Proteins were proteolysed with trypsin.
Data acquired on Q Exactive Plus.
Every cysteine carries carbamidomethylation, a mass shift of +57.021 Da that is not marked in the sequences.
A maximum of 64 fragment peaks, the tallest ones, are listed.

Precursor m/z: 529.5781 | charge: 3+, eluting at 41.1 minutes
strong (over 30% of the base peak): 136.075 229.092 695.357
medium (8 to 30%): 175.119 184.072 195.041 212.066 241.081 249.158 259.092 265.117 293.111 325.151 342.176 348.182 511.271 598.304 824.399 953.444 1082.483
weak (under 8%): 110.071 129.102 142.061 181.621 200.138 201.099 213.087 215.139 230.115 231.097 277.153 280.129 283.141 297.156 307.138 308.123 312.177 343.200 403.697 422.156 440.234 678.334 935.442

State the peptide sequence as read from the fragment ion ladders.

A neutral mass of 1585.712 Da follows from the precursor at m/z 529.5781 with charge 3+.

The y series goes from the C-terminus, and its starting value is water plus a proton (19.018):
y1 175.119: +156.101 = R
y2 312.177: +137.058 = H
y3 440.234: +128.057 = Q
y4 511.271: +71.037 = A
y5 598.304: +87.033 = S
y6 695.357: +97.053 = P
y7 824.399: +129.042 = E
y8 953.444: +129.045 = E
y9 1082.483: +129.039 = E
Gap between the last y ion and the whole peptide (MH+): 504.24 = an open gap

b-ion series, N-terminus onward, starting at 1.007 (a proton):
b2 229.092: +228.085 = possibly M + P, or N + N (order not shown)
b3 342.176: +113.084 = L/I

Joining the ladders at b 342.176 and y 1082.483: 163.07 = Y

Result: [228.085 Da]LYEEEPSAQHR, incomplete where a mass is shown. Mass does not tell L from I, so L stands for either.

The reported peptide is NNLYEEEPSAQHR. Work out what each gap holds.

Gap 228.085 -> NN (228.086)
Whole peptide: calculated 1585.712 Da, measured 1585.712.

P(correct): 0.99
Identified fragments: 175.12 [y1], 312.18 [y2], 440.23 [y3], 511.27 [y4], 598.30 [y5], 695.36 [y6], 348.18 [y6^2+], 824.40 [y7], 953.44 [y8], 1082.48 [y9], 229.09 [b2], 342.18 [b3], 678.33 [y6-17], 403.70 [y7-18^2+], 212.07 [b2-17], 325.15 [b3-17], 201.10 [a2], 231.10 [internal EE-28], 241.08 [internal EE-18], 249.16 [internal LY-28], 259.09 [internal EE], 265.12 [internal YE-28], 277.15 [internal LY], 293.11 [internal YE], 422.16 [internal YEE], 110.07 [imm(H)], 136.08 [imm(Y)]